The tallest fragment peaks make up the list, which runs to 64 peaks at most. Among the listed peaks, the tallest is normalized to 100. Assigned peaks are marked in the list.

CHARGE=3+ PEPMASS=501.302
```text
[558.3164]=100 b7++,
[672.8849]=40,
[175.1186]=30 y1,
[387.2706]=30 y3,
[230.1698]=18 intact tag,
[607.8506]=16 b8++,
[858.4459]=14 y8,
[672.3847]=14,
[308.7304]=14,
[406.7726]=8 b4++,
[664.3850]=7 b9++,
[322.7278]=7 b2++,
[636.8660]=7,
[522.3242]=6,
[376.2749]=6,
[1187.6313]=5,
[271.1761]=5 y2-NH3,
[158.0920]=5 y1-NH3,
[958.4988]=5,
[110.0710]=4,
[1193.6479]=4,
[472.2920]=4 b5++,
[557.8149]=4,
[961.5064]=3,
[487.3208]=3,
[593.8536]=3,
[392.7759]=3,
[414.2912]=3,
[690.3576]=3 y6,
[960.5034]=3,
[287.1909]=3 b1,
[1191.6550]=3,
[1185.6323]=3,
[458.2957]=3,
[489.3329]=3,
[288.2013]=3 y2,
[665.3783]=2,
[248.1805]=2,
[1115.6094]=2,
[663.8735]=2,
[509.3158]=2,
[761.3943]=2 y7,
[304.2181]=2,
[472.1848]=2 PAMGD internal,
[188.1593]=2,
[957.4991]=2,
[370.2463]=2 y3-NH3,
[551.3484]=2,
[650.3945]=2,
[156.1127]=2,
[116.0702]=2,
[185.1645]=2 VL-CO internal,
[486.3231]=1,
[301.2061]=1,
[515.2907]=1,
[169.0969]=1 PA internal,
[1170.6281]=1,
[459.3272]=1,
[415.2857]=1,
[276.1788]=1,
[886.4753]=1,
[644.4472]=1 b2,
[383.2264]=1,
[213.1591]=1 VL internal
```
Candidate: (+229.16)-GK(+229.16)PAMGDVLR
How sure: confident
Matched intensity: 60% | From protein: FMR1-interacting protein NUFIP2 (Nufip2, Q5F2E7) | Protein positions: 292-301 | Species: Mus musculus

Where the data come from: The study's record names Homo sapiens and Mus musculus. The sample: method: TMT isobaric labelling, high pH reversed-phase fractionation, nanoLC-MS/MS DDA; fraction: fraction 3. The protease here was trypsin. Note that fragmentation was by HCD.